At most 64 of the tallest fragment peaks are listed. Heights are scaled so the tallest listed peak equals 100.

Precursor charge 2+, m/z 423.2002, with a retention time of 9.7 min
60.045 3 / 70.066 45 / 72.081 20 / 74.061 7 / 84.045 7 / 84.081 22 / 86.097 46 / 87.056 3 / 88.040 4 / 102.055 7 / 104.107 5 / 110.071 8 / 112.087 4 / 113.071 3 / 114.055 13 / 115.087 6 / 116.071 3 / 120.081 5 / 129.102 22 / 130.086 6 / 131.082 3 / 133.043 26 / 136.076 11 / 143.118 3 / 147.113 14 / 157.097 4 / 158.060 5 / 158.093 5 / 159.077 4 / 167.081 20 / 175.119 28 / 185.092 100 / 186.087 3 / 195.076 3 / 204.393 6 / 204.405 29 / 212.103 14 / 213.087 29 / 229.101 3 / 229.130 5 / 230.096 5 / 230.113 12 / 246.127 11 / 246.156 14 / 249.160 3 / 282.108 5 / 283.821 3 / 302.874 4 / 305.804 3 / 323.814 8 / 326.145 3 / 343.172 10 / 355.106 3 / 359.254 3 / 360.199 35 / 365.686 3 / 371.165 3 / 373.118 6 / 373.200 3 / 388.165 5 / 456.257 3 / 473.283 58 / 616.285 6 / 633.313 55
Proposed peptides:
1. (+26.02)-DAC(+57.02)LNAR (0.75)
Assignments: a2 185.092 | y4 473.283 | y5 633.313 | imm. L/I 86.097 | y3 360.199 | b2 213.087 | y1 175.119 | imm. C(cam) 133.043 | y2 246.156 | a1 114.055 | y3-NH3 343.172 | y5-NH3 616.285 | b3 373.118 | y1-NH3 158.093 | internal-C(+57.02)LN 388.165 | y2-NH3 229.130 | imm. R-NH3 112.087 | imm. D 88.040 | b3-H2O 355.106 | imm. N 87.056 | y4-NH3 456.257 | internal-NA 186.087 | b2-H2O 195.076

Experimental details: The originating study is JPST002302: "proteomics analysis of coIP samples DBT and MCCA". Species sampled: Mus musculus. Sample details: treatment: IgG control pull-down. The protein sample was treated with trypsin for digestion. Spectra from Q Exactive, fragmentation method HCD.